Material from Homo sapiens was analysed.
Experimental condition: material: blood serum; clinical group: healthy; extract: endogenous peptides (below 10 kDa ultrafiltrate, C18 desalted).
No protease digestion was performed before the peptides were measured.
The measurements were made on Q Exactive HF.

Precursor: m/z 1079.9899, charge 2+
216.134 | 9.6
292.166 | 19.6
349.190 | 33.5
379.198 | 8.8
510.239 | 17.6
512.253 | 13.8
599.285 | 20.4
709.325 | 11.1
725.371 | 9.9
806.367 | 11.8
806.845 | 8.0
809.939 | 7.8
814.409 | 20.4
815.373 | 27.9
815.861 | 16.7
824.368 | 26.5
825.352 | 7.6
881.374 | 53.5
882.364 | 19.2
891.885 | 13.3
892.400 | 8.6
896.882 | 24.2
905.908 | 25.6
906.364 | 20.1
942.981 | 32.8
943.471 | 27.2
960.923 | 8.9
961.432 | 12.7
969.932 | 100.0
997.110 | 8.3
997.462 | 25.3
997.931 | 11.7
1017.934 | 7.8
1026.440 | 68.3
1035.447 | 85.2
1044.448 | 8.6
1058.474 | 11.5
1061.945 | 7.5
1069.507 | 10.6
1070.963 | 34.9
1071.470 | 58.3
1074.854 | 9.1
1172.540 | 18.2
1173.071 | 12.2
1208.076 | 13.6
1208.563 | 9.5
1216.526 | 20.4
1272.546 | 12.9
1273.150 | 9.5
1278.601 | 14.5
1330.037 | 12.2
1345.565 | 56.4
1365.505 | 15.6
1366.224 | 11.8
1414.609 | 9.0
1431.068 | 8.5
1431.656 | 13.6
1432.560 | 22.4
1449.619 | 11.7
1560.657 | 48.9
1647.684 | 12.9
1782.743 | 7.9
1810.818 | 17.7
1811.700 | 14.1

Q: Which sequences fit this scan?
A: STSYNRGDSTFESKSYKMA (prob. 0.99)

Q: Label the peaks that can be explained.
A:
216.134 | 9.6 [internal-SK]
292.166 | 19.6 [internal-YK]
349.190 | 33.5 [y3]
379.198 | 8.8 [internal-KSY]
510.239 | 17.6 [internal-SYKM]
512.253 | 13.8 [y4]
599.285 | 20.4 [y5]
709.325 | 11.1 [b6]
725.371 | 9.9 [n/a]
806.367 | 11.8 [n/a]
806.845 | 8.0 [n/a]
809.939 | 7.8 [n/a]
814.409 | 20.4 [y7]
815.373 | 27.9 [b15-H2O 2+]
815.861 | 16.7 [b15-NH3 2+]
824.368 | 26.5 [b15 2+]
825.352 | 7.6 [n/a]
881.374 | 53.5 [b8]
882.364 | 19.2 [n/a]
891.885 | 13.3 [n/a]
892.400 | 8.6 [n/a]
896.882 | 24.2 [b16-H2O 2+]
905.908 | 25.6 [b16 2+]
906.364 | 20.1 [n/a]
942.981 | 32.8 [n/a]
943.471 | 27.2 [y8]
960.923 | 8.9 [b17-H2O 2+]
961.432 | 12.7 [b17-NH3 2+]
969.932 | 100.0 [b17 2+]
997.110 | 8.3 [n/a]
997.462 | 25.3 [n/a]
997.931 | 11.7 [n/a]
1017.934 | 7.8 [n/a]
1026.440 | 68.3 [b18-H2O 2+]
1035.447 | 85.2 [b18 2+]
1044.448 | 8.6 [n/a]
1058.474 | 11.5 [n/a]
1061.945 | 7.5 [n/a]
1069.507 | 10.6 [n/a]
1070.963 | 34.9 [p-H2O 2+]
1071.470 | 58.3 [p-NH3 2+]
1074.854 | 9.1 [n/a]
1172.540 | 18.2 [n/a]
1173.071 | 12.2 [n/a]
1208.076 | 13.6 [n/a]
1208.563 | 9.5 [n/a]
1216.526 | 20.4 [b11]
1272.546 | 12.9 [n/a]
1273.150 | 9.5 [n/a]
1278.601 | 14.5 [y11]
1330.037 | 12.2 [n/a]
1345.565 | 56.4 [b12]
1365.505 | 15.6 [n/a]
1366.224 | 11.8 [n/a]
1414.609 | 9.0 [b13-H2O]
1431.068 | 8.5 [n/a]
1431.656 | 13.6 [n/a]
1432.560 | 22.4 [n/a]
1449.619 | 11.7 [n/a]
1560.657 | 48.9 [n/a]
1647.684 | 12.9 [n/a]
1782.743 | 7.9 [n/a]
1810.818 | 17.7 [b16]
1811.700 | 14.1 [n/a]

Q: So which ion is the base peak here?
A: The signal at m/z 969.932 corresponds to b17 2+, namely the first 17 residues (STSYNRGDSTFESKSYK), charge 2+.